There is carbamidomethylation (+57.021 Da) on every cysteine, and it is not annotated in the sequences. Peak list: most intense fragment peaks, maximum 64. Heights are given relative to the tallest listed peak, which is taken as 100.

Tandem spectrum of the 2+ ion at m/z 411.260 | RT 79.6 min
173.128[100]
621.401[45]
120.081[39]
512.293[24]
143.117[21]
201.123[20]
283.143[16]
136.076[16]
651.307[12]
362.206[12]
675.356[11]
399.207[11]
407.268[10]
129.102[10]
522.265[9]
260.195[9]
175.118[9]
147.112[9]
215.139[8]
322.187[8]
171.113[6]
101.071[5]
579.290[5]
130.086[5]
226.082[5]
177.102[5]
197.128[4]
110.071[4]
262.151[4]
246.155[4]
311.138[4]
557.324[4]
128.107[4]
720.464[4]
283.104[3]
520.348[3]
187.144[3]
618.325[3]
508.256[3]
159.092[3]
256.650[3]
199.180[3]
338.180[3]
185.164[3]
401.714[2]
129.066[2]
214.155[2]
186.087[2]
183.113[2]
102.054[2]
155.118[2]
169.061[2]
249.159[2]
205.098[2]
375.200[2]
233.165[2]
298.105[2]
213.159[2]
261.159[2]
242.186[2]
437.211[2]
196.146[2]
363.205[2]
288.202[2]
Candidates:
1. TVTLFLK (near certain)
PTMs: none; Formula: C40H68N8O10; Monoisotopic mass: 820.5058 Da; Matched intensity: 54%; Bonds covered: 6 of 6; Stretches of unproven order: none
Identified fragments:
173.128[100] = a2+
621.401[45] = y5+
120.081[39] = Imm-F
512.293[24] = ?
143.117[21] = ?
201.123[20] = b2+
283.143[16] = ?
136.076[16] = ?
651.307[12] = ?
362.206[12] = internal TLF
675.356[11] = ?
399.207[11] = ?
407.268[10] = y3+
129.102[10] = y1-H2O+
522.265[9] = ?
260.195[9] = y2+
175.118[9] = ?
147.112[9] = y1+
215.139[8] = internal TL
322.187[8] = ?
171.113[6] = ?
101.071[5] = ?
579.290[5] = ?
130.086[5] = y1-NH3+
226.082[5] = ?
177.102[5] = ?
197.128[4] = internal TL-H2O
110.071[4] = ?
262.151[4] = ?
246.155[4] = ?
311.138[4] = ?
557.324[4] = ?
128.107[4] = ?
720.464[4] = y6+
283.104[3] = ?
520.348[3] = y4+
187.144[3] = internal TL-CO
618.325[3] = ?
508.256[3] = ?
159.092[3] = ?
256.650[3] = ?
199.180[3] = ?
338.180[3] = ?
185.164[3] = ?
401.714[2] = ?
129.066[2] = ?
214.155[2] = ?
186.087[2] = ?
183.113[2] = b2-H2O+
102.054[2] = ?
155.118[2] = ?
169.061[2] = ?
249.159[2] = ?
205.098[2] = ?
375.200[2] = ?
233.165[2] = internal LF-CO
298.105[2] = ?
213.159[2] = ?
261.159[2] = internal LF
242.186[2] = y2-H2O+
437.211[2] = ?
196.146[2] = ?
363.205[2] = ?
288.202[2] = ?

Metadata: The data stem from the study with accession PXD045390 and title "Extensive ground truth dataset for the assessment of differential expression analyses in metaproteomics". Peptides were generated by digestion with trypsin. Peptides were fragmented with HCD and the spectra were recorded on Orbitrap Exploris 480.